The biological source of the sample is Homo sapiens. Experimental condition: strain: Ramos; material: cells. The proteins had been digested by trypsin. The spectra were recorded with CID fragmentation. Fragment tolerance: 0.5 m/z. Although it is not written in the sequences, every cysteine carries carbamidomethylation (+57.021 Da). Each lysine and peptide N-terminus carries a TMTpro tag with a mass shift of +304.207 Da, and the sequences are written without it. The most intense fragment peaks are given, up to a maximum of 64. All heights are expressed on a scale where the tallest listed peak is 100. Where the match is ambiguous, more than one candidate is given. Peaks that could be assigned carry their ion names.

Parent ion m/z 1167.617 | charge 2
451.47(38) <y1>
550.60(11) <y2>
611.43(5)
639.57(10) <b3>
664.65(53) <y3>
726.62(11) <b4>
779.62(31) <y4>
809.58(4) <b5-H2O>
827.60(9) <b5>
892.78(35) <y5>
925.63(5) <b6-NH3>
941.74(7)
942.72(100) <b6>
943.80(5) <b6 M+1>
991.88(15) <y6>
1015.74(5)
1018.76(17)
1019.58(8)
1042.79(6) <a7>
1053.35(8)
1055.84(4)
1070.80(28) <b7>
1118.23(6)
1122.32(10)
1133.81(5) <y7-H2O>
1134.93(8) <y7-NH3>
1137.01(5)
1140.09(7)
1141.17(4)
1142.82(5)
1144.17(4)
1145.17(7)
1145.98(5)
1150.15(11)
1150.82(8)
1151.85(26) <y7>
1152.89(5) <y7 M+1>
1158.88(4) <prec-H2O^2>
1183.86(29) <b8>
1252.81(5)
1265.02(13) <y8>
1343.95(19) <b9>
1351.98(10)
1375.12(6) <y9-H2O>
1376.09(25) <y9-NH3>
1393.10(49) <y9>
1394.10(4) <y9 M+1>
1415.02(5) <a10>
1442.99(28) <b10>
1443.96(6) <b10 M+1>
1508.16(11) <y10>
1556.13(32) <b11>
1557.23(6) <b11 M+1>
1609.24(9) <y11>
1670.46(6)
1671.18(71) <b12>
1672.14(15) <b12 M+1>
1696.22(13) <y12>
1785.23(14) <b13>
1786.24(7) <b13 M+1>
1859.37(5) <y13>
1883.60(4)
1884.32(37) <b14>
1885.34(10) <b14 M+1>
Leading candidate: GNYSTDQLCVLDNVK (very high, 99%)
PTMs: only the fixed ones | Formula: C88[13C]14H166N22[15N]4O33S | Matched intensity: 85% | Cleavages seen: 13 of 14 | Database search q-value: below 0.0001 | Organism: Homo sapiens | Neutral mass: 2333.219 Da